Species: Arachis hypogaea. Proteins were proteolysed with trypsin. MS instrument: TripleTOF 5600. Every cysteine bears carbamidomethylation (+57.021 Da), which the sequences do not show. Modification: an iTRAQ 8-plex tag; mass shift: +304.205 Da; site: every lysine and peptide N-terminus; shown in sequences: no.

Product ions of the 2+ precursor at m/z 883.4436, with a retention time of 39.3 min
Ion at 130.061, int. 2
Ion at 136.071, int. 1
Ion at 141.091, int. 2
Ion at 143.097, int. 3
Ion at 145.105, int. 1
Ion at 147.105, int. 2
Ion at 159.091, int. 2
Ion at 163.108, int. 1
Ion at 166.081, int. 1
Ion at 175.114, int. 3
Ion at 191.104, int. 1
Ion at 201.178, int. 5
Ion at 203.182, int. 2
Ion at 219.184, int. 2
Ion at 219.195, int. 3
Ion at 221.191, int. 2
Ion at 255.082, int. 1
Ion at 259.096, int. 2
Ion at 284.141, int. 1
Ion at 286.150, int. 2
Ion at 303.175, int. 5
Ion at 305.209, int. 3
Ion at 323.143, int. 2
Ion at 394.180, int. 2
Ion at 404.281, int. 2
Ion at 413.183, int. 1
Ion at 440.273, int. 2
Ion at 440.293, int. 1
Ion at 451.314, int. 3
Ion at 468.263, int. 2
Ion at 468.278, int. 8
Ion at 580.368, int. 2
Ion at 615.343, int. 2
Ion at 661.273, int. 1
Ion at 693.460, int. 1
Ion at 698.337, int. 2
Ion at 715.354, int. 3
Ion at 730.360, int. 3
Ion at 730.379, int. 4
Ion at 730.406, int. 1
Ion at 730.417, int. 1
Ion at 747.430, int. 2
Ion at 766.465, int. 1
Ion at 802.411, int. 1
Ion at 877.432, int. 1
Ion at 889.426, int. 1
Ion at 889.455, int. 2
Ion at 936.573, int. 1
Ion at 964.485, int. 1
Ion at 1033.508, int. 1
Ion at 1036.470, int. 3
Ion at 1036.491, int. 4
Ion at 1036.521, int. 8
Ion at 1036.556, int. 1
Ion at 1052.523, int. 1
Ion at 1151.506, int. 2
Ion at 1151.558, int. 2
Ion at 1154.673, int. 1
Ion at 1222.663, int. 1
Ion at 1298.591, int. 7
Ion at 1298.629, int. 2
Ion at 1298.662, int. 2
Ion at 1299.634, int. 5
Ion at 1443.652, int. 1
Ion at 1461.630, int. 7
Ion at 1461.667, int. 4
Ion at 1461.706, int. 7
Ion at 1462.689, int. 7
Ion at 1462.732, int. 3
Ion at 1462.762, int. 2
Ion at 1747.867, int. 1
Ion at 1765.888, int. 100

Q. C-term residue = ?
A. Arginine, written R.

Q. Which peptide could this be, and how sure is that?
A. YFDFSSPWEQR - 99%

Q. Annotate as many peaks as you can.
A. 303.175 is y2 +QR; 715.354 is y5 +PWE; 889.426 is y7 +SS; 1036.491 is y8 +F; 1151.506 is y9 +D; 1298.591 is y10 +F; 468.278 is b1 +Y; 615.343 is b2 +F; 730.379 is b3 +D; 877.432 is b4 +F; 964.485 is b5 +S; 286.150 is y2-NH3; 698.337 is y5-NH3; 1033.508 is b6-H2O; 440.273 is a1; 159.091 is immonium W

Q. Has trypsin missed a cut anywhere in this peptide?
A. None present.

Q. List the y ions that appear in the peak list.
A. y2, y5, y7, y8, y9 and y10.